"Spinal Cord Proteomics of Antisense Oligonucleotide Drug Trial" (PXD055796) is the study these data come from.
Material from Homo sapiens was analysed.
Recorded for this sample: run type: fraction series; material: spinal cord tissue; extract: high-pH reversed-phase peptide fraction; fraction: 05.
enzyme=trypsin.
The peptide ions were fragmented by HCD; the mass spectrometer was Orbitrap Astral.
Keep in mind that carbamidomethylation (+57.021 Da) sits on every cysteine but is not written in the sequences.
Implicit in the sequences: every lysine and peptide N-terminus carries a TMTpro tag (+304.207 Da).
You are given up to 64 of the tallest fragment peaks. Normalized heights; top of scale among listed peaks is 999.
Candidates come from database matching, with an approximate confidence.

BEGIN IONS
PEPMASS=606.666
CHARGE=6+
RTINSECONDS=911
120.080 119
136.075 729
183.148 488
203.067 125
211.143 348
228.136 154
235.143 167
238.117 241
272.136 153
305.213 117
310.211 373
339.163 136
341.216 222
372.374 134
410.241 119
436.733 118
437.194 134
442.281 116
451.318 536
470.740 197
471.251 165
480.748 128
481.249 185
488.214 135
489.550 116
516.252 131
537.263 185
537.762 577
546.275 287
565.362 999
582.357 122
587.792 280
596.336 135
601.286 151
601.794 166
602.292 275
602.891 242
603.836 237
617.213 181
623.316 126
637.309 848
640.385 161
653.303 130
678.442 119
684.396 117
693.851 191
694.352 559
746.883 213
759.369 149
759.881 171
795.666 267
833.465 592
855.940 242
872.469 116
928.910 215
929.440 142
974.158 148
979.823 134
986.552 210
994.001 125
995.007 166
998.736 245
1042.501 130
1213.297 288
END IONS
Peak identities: 451.318 -> y1 | 565.362 -> y2 | 678.442 -> y3 | 640.385 -> y8 2+ | 442.281 -> b1 | 684.396 -> b3 | 872.469 -> b5 | 436.733 -> b5 2+ | 537.762 -> b7 2+ | 601.794 -> b8 2+ | 637.309 -> b9 2+ | 693.851 -> b10 2+ | 759.369 -> b11 2+ | 994.001 -> b15 2+ | 471.251 -> b6-H2O 2+ | 310.211 -> int(PIV) | 341.216 -> int(LNL) | 488.214 -> int(MELN) | 136.075 -> imm Y | 305.213 -> intact tag | 602.292 -> b8 2+ isotope | 694.352 -> b10 2+ isotope
Call: HLEGMSDQAIMELNLPTGIPIVYELNK as its M+1 isotope 0.99
Modifications: only the fixed ones | Molecular formula: C150[13C]14H267N35[15N]4O48S2 | Bonds covered: 13 of 26 | From protein: Phosphoglycerate mutase 2 (PGAM2, P15259) | Organism: Homo sapiens | Observed mass: 3633.952 Da (M+1 peak)